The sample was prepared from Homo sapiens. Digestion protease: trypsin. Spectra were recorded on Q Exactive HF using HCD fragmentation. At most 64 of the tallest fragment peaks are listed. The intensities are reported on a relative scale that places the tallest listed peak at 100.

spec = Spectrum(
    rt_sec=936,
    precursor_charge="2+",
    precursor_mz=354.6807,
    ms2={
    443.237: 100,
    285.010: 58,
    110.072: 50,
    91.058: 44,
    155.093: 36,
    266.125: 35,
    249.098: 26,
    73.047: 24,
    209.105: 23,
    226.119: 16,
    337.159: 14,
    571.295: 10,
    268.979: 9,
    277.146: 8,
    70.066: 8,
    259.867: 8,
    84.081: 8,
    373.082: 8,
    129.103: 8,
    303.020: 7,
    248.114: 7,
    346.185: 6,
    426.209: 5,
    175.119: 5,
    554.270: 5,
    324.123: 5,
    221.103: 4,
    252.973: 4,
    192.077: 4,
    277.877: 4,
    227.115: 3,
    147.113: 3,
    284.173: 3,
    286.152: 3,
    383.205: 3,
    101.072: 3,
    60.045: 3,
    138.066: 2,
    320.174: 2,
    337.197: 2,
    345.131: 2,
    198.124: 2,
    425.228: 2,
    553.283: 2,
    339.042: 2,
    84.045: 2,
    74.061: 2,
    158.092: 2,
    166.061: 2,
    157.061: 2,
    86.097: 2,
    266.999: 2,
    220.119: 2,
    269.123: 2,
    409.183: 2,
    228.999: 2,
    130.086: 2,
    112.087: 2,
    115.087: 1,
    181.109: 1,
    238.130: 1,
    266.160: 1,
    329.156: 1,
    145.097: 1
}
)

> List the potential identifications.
{"HQPGGGR": "95%"}

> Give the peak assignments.
175.12 is y1, 346.19 is y4, 443.24 is y5, 571.30 is y6, 286.15 is y6^2+, 266.13 is b2, 158.09 is y1-NH3, 329.16 is y4-NH3, 426.21 is y5-NH3, 554.27 is y6-NH3, 248.11 is b2-H2O, 249.10 is b2-NH3, 238.13 is a2, 198.12 is int(QP-CO), 226.12 is int(QP), 269.12 is int(PGGG), 70.07 is immonium P, 84.05 is immonium Q-NH3, 101.07 is immonium Q, 110.07 is immonium H, 112.09 is immonium R-NH3